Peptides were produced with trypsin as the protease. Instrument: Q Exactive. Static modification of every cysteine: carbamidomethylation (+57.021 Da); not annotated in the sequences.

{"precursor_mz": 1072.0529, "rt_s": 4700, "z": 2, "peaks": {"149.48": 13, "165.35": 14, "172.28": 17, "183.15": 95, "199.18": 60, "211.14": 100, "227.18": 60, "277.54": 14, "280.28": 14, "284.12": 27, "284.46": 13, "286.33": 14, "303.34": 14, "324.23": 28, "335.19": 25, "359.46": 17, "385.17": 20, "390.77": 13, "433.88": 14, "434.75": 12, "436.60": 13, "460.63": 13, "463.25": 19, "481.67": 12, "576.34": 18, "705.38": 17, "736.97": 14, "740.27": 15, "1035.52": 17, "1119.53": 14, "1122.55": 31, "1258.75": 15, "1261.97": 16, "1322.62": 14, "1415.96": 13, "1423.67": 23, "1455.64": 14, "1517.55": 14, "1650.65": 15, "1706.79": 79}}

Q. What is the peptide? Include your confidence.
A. LIPLPGETAESCGLELGATSK
Conf.: 99%
Other possibilities: -

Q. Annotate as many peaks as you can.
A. 211.14 -> int. IP; 183.15 -> int. IP-CO; 1706.79 -> y17; 199.18 -> a2; 227.18 -> b2; 1122.55 -> y11; 324.23 -> b3; 284.12 -> int. PGE; 335.19 -> y3; 1423.67 -> y14; 385.17 -> int. PGET; 463.25 -> y5; 576.34 -> y6; 705.38 -> y7; 1035.52 -> y10; 1322.62 -> y13

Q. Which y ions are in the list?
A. y3, y5, y6, y7, y10, y11, y13, y14 and y17.